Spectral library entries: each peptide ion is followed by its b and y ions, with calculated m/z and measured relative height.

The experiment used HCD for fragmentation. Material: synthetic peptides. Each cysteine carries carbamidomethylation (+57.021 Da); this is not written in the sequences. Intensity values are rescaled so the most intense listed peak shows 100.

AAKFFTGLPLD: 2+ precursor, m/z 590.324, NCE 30
134.045   2 (y1) / 143.081   2 (b2) / 247.129   10 (y2) /
271.176   2 (b3) / 344.182   100 (y3) / 418.245   5 (b4) /
418.737   4 (b8++) / 457.266   2 (y4) / 467.263   4 (b9++) /
565.313   5 (b5) / 615.335   1 (y6) / 666.361   5 (b6) /
723.382   9 (b7) / 836.466   50 (b8) / 1037.567   2 (y9)

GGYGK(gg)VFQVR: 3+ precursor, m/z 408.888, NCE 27
115.050   12 (b2) / 175.119   12 (y1) / 274.187   23 (y2) /
275.161   7 (y4++) / 278.114   5 (b3) / 289.140   2 (b5++) /
335.135   4 (b4) / 402.246   62 (y3) / 445.764   11 (y6++) /
474.275   10 (y7++) / 549.314   100 (y4) / 555.806   11 (y8++) /
577.273   19 (b5) / 648.383   48 (y5) / 676.341   14 (b6) /
823.410   1 (b7) / 890.521   2 (y6) / 947.542   2 (y7)

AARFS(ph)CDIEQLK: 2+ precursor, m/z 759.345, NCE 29
147.113   100 (y1) / 260.197   89 (y2) / 299.183   28 (b3) /
388.255   46 (y3) / 446.251   27 (b4) / 501.199   14 (b8++) /
517.298   46 (y4) / 565.720   21 (b9++) / 613.249   20 (b5) /
629.750   26 (b10++) / 630.382   82 (y5) / 686.292   26 (b11++) /
888.307   74 (b7) / 905.440   51 (y7) / 1001.391   51 (b8) /
1130.434   79 (b9) / 1258.492   76 (b10) / 1371.576   55 (b11)

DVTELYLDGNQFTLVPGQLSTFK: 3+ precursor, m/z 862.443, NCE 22
147.113   1 (y1) / 215.103   4 (b2) / 316.150   4 (b3) /
439.243   29 (y8++) / 445.193   8 (b4) / 488.777   5 (y9++) /
558.277   13 (b5) / 721.340   15 (b6) / 834.424   11 (b7) /
877.478   100 (y8) / 932.994   7 (y17++) / 949.451   3 (b8) /
976.546   14 (y9) / 1006.473   3 (b9) / 1014.525   3 (y18++) /
1089.630   5 (y10) / 1190.678   7 (y11) / 1248.574   3 (b11) /
1609.774   2 (b14)

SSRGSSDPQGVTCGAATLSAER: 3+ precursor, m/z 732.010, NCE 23
175.119   5 (y1) / 375.199   14 (y3) / 451.702   14 (b9++) /
462.231   33 (y4) / 480.212   71 (b10++) / 518.248   24 (y10++) /
529.747   76 (b11++) / 568.772   48 (y11++) / 575.315   29 (y5) /
580.271   52 (b12++) / 646.817   10 (y13++) / 660.286   19 (b13++) /
676.362   52 (y6) / 677.285   48 (b7) / 688.797   24 (b14++) /
724.315   43 (b15++) / 747.400   67 (y7) / 759.372   24 (y15++) /
759.834   33 (b16++) / 810.358   14 (b17++) / 818.437   24 (y8) /
866.900   14 (b18++) / 875.458   86 (y9) / 902.396   24 (b9) /
910.416   5 (b19++) / 959.418   33 (b10) / 1035.489   71 (y10) /
1058.486   43 (b11) / 1136.536   100 (y11) / 1159.534   14 (b12) /
1292.626   14 (y13)